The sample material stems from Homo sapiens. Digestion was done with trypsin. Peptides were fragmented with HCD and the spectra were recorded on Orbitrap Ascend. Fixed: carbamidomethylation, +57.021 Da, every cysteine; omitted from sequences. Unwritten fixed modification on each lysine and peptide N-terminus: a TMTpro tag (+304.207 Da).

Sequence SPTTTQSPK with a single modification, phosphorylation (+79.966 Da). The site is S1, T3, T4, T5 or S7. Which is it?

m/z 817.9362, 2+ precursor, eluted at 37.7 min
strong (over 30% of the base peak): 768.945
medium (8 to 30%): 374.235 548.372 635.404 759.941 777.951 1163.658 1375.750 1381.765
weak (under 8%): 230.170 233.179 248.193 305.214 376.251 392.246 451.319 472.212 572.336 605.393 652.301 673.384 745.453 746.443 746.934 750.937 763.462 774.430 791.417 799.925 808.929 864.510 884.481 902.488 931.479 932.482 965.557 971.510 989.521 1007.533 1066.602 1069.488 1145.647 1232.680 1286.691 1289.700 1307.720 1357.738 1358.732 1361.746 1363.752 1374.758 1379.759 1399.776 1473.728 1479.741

When tested against b1 at 472.212, y7 at 1066.602 and y8 at 1163.658, the placement at S1 holds and the placement at T3 does not. Ion evidence (b1 at 472.212, y6 at 965.557 and y8 at 1163.658) fits S1, not T4. The assignment to S1 agrees with y5 at 864.510, y6 at 965.557 and y8 at 1163.658, while the assignment to T5 does not. The modification is assigned to S1: S(ph)PTTTQSPK.

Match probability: 99%
Fragment matches: 451.319 is y1; 548.372 is y2; 635.404 is y3; 763.462 is y4; 864.510 is y5; 965.557 is y6; 1066.602 is y7; 1163.658 is y8; 472.212 is b1; 745.453 is y4-H2O; 746.443 is y4-NH3; 1145.647 is y8-H2O; 572.336 is b3-H3PO4; 652.301 is b3-H2O; 673.384 is b4-H3PO4; 774.430 is b5-H3PO4; 902.488 is b6-H3PO4; 989.521 is b7-H3PO4; 1069.488 is b7-H2O; 768.945 is p-H3PO4^2; 808.929 is p-H2O^2; 305.214 is whole tag